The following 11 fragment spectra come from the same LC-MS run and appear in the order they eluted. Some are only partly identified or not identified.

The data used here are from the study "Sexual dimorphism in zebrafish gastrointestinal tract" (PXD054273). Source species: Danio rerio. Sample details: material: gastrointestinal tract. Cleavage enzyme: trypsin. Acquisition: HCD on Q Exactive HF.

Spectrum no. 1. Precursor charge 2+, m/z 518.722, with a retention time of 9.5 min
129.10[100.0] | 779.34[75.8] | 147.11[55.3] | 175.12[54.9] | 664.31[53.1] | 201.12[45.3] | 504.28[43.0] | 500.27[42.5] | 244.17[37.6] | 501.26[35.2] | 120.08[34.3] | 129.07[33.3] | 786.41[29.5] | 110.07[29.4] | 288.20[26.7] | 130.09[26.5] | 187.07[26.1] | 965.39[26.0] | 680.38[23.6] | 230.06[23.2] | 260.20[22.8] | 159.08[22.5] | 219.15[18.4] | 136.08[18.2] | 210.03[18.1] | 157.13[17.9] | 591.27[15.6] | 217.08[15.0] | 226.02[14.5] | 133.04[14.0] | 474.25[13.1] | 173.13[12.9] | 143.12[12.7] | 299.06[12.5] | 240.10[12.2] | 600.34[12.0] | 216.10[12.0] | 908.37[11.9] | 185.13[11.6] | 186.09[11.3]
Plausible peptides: {"AGEDC[Carbamidomethyl]SELR": "secure"}
Molecular formula: C39H65N13O18S
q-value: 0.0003
Specificity: one end was not made by the enzyme
What each peak is: 779.34 is y6; 175.12 is y1; 664.31 is y5; 504.28 is y4; 129.07 is b2; 288.20 is y2; 965.39 is y8; 133.04 is Imm-C(cam); 240.10 is b3-H2O; 908.37 is y7

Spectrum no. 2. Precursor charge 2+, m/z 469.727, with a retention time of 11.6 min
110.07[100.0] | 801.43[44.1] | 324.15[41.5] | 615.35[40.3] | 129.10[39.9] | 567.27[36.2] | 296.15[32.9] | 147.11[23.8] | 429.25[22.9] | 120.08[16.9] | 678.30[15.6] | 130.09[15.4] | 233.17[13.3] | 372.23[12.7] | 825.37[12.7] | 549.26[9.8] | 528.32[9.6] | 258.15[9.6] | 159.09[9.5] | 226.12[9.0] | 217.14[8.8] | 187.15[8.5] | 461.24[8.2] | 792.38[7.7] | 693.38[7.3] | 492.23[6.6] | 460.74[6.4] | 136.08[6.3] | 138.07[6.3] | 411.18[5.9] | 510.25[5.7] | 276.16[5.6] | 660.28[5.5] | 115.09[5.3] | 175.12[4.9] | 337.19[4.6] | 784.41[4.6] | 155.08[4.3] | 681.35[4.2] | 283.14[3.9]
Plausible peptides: {"IFEGTDEK": "secure"}
Molecular formula: C41H63N9O16
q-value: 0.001
Specificity: one end was not made by the enzyme
What each peak is: 129.10 is y1-H2O; 147.11 is y1; 120.08 is Imm-F; 678.30 is y6; 130.09 is y1-NH3; 233.17 is a2; 825.37 is y7; 549.26 is y5; 258.15 is y2-H2O; 492.23 is y4; 276.16 is y2; 660.28 is y6-H2O

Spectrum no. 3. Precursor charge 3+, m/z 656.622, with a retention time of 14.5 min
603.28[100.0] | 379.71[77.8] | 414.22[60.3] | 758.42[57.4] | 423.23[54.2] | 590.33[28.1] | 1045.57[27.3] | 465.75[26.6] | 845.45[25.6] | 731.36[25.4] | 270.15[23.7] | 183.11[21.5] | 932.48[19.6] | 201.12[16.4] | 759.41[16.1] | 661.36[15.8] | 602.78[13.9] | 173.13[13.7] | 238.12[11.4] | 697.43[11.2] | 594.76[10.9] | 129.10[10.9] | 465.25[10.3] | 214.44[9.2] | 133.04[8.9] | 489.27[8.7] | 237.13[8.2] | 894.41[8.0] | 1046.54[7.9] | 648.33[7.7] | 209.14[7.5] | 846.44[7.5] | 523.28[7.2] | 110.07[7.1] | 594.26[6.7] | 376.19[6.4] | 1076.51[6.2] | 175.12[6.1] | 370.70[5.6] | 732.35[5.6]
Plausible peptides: {"QVC[Carbamidomethyl]NC[Carbamidomethyl]DVSM[Oxidation]C[Carbamidomethyl]PPLDKK picked at isotope +1": "uncertain"}
What each peak is: 697.43 is y6; 129.10 is y1-H2O; 133.04 is Imm-C(cam)

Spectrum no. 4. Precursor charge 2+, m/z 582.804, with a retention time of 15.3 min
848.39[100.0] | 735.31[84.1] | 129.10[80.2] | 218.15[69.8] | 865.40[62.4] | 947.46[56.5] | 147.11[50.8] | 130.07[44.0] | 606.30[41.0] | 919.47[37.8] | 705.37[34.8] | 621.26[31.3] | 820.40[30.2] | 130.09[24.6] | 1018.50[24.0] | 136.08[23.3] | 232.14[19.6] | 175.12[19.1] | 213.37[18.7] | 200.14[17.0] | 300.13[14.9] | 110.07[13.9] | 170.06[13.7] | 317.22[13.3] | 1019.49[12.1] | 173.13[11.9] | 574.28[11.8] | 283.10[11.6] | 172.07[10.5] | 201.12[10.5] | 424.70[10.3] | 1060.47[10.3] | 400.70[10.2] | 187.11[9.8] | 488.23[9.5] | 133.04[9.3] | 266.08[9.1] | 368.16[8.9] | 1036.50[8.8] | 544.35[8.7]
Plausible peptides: {"RDYADNLVAK": "secure"}
Molecular formula: C50H81N15O17
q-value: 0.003
Specificity: one end was not made by the enzyme
What each peak is: 848.39 is b7; 735.31 is b6; 129.10 is y1-H2O; 218.15 is y2; 947.46 is b8; 147.11 is y1; 919.47 is a8; 621.26 is b5; 820.40 is a7; 130.09 is y1-NH3; 1018.50 is b9; 136.08 is Imm-Y; 200.14 is y2-H2O; 317.22 is y3; 201.12 is y2-NH3; 424.70 is b7^2; 488.23 is b4-H2O; 368.16 is b6^2; 544.35 is y5

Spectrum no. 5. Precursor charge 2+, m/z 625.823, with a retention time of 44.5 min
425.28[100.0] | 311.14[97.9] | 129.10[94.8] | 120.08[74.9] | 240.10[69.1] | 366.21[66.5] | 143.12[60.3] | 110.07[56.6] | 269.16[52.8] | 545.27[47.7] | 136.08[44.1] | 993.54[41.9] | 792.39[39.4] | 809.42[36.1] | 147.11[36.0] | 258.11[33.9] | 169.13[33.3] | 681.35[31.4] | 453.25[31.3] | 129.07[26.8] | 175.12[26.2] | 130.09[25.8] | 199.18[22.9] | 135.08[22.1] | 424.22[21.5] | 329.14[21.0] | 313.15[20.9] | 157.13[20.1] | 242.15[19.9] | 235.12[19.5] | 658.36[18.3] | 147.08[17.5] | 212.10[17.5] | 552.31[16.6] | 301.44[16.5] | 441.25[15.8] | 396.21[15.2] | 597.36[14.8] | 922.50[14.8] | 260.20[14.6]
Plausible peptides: {"EQALQEVSPHL": "secure"}
Molecular formula: C54H87N15O19
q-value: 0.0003
Specificity: one end was not made by the enzyme
What each peak is: 311.14 is b3-H2O; 240.10 is b2-H2O; 366.21 is y3; 110.07 is Imm-H; 269.16 is y2; 993.54 is y9; 792.39 is y7-NH3; 809.42 is y7; 258.11 is b2; 681.35 is y6; 453.25 is y4; 424.22 is b4-H2O; 329.14 is b3; 242.15 is int LQ; 235.12 is int PH; 552.31 is y5; 441.25 is int QALQ; 922.50 is y8

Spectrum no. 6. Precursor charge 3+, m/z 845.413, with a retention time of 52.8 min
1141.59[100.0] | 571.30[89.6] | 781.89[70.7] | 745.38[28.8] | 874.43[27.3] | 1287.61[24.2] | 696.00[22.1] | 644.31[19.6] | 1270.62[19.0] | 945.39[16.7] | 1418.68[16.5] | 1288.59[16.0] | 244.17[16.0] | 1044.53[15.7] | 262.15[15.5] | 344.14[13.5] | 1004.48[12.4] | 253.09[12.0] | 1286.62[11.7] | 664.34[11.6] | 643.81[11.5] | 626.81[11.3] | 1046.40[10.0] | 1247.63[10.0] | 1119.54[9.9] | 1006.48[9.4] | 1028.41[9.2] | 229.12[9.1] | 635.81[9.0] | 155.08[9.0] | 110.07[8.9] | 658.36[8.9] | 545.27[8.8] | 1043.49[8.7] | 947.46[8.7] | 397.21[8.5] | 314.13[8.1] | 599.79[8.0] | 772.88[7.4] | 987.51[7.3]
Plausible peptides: {"ETEHPSYKHDLNFHTYGLFAK": "uncertain"}
What each peak is: 781.89 is y13^2; 110.07 is Imm-H; 772.88 is y13-H2O^2

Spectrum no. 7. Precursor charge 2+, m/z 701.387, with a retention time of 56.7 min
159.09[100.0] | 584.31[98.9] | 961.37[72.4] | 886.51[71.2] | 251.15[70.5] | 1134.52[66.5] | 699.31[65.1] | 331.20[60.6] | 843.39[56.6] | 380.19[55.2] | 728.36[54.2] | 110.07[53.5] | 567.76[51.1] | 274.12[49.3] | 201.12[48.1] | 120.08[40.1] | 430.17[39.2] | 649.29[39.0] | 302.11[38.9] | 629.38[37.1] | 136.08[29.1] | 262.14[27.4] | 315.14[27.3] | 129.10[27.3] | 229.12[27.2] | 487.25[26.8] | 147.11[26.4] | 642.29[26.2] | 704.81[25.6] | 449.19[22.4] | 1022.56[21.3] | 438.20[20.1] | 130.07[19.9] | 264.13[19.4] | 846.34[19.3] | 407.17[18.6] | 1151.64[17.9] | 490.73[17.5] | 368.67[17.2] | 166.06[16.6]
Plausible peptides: {"IDSSLGSIGINVAR": "uncertain"}
What each peak is: 886.51 is y9; 201.12 is a2; 629.38 is y6; 229.12 is b2

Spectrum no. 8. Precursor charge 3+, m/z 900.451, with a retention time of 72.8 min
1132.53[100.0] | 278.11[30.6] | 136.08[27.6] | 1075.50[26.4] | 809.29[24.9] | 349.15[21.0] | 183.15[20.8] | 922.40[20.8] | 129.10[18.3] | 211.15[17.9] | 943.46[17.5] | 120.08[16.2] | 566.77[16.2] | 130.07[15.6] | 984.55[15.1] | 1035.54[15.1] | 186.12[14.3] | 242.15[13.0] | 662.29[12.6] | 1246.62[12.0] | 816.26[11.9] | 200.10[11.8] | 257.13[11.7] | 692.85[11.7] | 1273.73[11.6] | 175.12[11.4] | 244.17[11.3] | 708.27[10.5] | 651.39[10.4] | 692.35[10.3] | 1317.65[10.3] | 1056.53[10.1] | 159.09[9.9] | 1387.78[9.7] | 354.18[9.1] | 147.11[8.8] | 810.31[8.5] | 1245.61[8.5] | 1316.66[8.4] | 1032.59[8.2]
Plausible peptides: {"YNAPDTPALLQQAALPLLTNDD[Carbamidomethyl]C[Carbamidomethyl]K": "uncertain", "YNAPDTPALLQQAALPLLTND[Carbamidomethyl]DC[Carbamidomethyl]K": "outside chance"}
What each peak is, taking the likeliest candidate: 1132.53 is y9; 278.11 is b2; 136.08 is Imm-Y; 809.29 is y6; 349.15 is b3; 183.15 is int LP-CO; 922.40 is y7; 129.10 is y1-H2O; 211.15 is int LP; 943.46 is b9; 566.77 is y9^2; 242.15 is int LQ; 662.29 is b6; 1246.62 is y10 isotope; 200.10 is int QA; 257.13 is int QQ; 708.27 is y5; 651.39 is int PALLQQ; 1056.53 is b10; 147.11 is y1; 1245.61 is y10; 1316.66 is y11

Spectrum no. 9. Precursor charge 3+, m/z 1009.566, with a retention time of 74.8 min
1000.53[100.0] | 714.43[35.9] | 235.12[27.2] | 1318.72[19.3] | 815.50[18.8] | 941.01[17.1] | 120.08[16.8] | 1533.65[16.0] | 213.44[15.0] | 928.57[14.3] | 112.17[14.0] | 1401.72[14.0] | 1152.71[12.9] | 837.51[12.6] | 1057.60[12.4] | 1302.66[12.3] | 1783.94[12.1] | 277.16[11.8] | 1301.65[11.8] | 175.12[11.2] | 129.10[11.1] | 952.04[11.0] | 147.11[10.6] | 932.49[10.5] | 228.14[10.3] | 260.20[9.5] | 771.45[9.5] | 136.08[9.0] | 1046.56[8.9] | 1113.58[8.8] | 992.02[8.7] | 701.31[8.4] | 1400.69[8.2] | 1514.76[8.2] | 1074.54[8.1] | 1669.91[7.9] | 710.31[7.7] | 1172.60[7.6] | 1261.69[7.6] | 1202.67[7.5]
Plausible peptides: {"[Carbamidomethyl]-AVLATLKPSTLPSVC[Carbamidomethyl]LGGFEITPPVVFR": "outside chance", "AVLATLK[Carbamidomethyl]PSTLPSVC[Carbamidomethyl]LGGFEITPPVVFR": "outside chance"}
What each peak is, taking the likeliest candidate: 714.43 is y6; 1318.72 is y12; 120.08 is Imm-F; 928.57 is y8; 1152.71 is b11; 1057.60 is y9; 175.12 is y1; 228.14 is b2; 1261.69 is y11

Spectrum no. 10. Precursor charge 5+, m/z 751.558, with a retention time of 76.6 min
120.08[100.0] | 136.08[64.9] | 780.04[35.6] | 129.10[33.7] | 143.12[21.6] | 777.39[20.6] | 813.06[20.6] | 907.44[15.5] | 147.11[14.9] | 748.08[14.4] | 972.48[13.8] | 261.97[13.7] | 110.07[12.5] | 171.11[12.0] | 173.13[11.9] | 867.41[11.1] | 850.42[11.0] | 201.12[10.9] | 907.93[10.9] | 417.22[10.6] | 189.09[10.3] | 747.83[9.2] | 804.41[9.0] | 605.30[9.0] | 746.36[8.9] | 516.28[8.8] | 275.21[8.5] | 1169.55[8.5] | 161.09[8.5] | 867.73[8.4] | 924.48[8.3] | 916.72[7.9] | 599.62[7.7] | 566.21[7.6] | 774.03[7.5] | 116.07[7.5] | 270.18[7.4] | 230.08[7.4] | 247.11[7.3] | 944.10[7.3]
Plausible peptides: {"GIVM[Oxidation]VNFFNDYVTC[Carbamidomethyl]NEHATLSDVADHFDHIKK picked at isotope +1": "probable"}
Molecular formula: C166H246N44O52S2
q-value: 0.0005
What each peak is: 120.08 is Imm-F; 136.08 is Imm-Y; 780.04 is y20^3; 129.10 is y1-H2O; 143.12 is a2; 777.39 is b7; 813.06 is y21^3; 907.44 is b8-NH3; 147.11 is y1; 110.07 is Imm-H; 171.11 is b2; 173.13 is int VT-CO; 867.41 is y22^3; 201.12 is int VT; 417.22 is b4; 804.41 is y14-H2O^2; 746.36 is y19^3; 516.28 is b5; 275.21 is y2; 1169.55 is y20^2; 924.48 is b8; 270.18 is b3; 230.08 is int ND; 247.11 is int VM[Oxidation]

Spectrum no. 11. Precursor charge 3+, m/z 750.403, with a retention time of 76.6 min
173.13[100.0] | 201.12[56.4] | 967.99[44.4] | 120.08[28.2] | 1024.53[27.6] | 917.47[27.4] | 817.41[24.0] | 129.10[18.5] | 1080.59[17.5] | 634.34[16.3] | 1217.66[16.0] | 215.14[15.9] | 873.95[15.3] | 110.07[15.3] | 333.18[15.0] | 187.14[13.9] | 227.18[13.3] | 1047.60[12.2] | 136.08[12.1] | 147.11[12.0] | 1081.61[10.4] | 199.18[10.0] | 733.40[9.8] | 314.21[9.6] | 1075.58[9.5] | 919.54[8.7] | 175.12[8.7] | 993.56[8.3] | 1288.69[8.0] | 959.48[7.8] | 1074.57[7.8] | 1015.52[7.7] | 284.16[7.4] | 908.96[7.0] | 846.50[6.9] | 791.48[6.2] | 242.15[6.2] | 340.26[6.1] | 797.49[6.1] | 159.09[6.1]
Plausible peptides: {"SIITSLSEEAHSFLVSTIGEK picked at isotope +1": "probable"}
Molecular formula: C99H162N24O35
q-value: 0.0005
What each peak is: 173.13 is a2; 201.12 is b2; 967.99 is y18^2; 120.08 is Imm-F; 1024.53 is y19^2; 917.47 is y17^2; 817.41 is y15^2; 129.10 is y1-H2O; 1080.59 is y10; 634.34 is y6; 1217.66 is y11; 215.14 is int IT; 873.95 is y16^2; 110.07 is Imm-H; 333.18 is y3; 187.14 is int IT-CO; 227.18 is int II; 147.11 is y1; 199.18 is int II-CO; 733.40 is y7; 314.21 is b3; 993.56 is y9; 1288.69 is y12; 959.48 is y18-NH3^2; 1015.52 is y19-H2O^2; 908.96 is y17-NH3^2; 846.50 is y8